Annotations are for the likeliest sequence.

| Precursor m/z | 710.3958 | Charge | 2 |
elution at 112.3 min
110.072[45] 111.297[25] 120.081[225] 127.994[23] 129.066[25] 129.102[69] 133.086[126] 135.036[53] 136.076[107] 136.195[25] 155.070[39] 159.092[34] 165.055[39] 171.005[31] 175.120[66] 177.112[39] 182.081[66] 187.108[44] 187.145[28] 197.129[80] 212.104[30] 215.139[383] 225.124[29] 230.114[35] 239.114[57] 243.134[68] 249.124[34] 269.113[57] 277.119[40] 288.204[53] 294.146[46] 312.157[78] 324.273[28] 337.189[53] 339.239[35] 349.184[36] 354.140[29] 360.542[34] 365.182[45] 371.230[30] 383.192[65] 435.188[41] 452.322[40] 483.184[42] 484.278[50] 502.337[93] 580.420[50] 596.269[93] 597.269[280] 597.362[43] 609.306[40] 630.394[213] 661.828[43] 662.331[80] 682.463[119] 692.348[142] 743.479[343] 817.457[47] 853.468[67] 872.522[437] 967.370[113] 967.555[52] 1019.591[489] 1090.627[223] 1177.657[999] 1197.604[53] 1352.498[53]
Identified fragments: 120.081 is immonium F, 175.120 is y1+, 212.104 is internal-QT-H2O, 215.139 is a2+, 225.124 is b2-H2O+, 230.114 is internal-QT, 243.134 is b2+, 249.124 is internal-FE-CO, 277.119 is internal-FE, 288.204 is y2+, 312.157 is b3-H2O+, 383.192 is b4-H2O+, 435.188 is internal-SAFE, 502.337 is y4+, 630.394 is y5+, 743.479 is y6+, 872.522 is y7+, 1019.591 is y8+, 1090.627 is y9+, 1177.657 is y10+
Top hit: EISAFELQTILR
Certainty: very strong, 99%
Modified residues: none
Elemental formula: C64H106N16O20
Bond coverage: 9 of 11
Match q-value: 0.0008
Source protein: Calpain-2 catalytic subunit (CAPN2, P17655)
Protein's organism: Homo sapiens
Precursor neutral mass: 1418.777 Da

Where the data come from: The sample is from Homo sapiens. Recorded for this sample: material: primary tumor tissue (colon); clinical group: colorectal adenocarcinoma; extract: HLA class I peptides (W6/32 immunoprecipitation). No enzymatic digestion preceded the measurement of these peptides. Measurements were performed with Orbitrap Ascend as the instrument.